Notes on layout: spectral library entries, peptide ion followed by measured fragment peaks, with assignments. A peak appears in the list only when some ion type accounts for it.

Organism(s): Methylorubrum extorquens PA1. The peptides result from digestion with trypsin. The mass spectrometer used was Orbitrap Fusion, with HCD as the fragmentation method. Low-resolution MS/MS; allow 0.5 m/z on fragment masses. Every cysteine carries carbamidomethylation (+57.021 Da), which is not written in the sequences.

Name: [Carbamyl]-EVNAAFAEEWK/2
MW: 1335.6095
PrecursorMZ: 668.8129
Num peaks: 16
120.24 11 imm F
145.18 22 a1
147.23 12 y1
159.15 14 imm W
173.11 100 b1
254.03 12 b2-H2O
272.15 47 b2
333.13 31 y2
386.10 33 b3
387.13 11 b3 isotope
457.37 35 b4
462.30 13 y3
528.35 17 b5
809.42 25 y6
880.49 22 y7
951.63 13 y8
Match probability: 0.90

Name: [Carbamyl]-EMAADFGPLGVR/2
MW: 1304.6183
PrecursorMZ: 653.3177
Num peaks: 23
120.18 54 imm F
145.14 22 a1
173.10 71 b1
175.06 40 y1
274.03 16 y2
276.10 12 a2
304.03 100 b2
331.20 21 y3
375.13 70 b3
446.22 41 b4
533.22 20 a5
541.46 40 y5
542.57 14 y5 isotope
598.46 99 y6
599.65 20 y6 isotope
745.54 97 y7
746.50 28 y7 isotope
860.54 73 y8
861.57 15 y8 isotope
931.38 65 y9
932.54 31 y9 isotope
1002.57 20 y10
1133.59 15 y11
Match probability: 0.90